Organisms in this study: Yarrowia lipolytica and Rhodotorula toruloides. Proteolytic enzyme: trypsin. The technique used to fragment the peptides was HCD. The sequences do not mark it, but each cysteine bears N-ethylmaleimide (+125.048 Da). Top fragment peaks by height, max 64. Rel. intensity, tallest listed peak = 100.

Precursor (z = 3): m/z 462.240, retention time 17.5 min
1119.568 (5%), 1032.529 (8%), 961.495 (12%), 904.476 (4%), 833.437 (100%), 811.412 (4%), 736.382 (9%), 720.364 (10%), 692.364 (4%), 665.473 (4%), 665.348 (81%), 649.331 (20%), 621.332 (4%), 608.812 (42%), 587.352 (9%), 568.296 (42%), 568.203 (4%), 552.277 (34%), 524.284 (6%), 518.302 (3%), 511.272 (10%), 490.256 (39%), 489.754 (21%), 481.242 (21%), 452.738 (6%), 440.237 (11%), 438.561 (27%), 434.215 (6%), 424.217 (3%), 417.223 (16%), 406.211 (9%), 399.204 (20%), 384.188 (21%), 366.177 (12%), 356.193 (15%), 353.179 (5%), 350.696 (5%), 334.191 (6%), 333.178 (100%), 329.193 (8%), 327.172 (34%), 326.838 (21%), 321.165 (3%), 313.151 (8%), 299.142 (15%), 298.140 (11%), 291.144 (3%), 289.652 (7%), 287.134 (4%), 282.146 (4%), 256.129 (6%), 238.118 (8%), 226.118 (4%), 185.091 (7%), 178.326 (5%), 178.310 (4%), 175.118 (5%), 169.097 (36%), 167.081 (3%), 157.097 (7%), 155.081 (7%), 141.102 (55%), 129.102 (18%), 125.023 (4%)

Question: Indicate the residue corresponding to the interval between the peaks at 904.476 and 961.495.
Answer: Delta = 57.019; match: glycine (G) (residue mass 57.021).

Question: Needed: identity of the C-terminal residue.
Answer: Arginine [R].

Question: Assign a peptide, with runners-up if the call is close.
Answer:
#1 APPSAGAPAPGAGHAR (confidence 98%)

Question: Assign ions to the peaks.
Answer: {"141.102": "a2", "155.081": "int PG", "157.097": "int PS-28", "167.081": "int PS-18", "169.097": "b2", "175.118": "y1", "185.091": "int PS", "226.118": "int GAP", "238.118": "int PSA-18", "256.129": "int PSA", "282.146": "int PPS", "287.134": "int SAGA", "313.151": "int PSAG", "333.178": "y7^2", "353.179": "b4", "384.188": "int PSAGA", "406.211": "b5-18", "417.223": "y9^2", "424.217": "b5", "438.561": "y15^3", "440.237": "y4", "452.738": "y10^2", "481.242": "b6", "511.272": "y5", "524.284": "a7", "552.277": "b7", "568.296": "y6", "608.812": "y14^2", "621.332": "a8", "649.331": "b8", "665.348": "y7", "720.364": "b9", "736.382": "y8", "833.437": "y9", "904.476": "y10", "961.495": "y11", "1032.529": "y12", "1119.568": "y13"}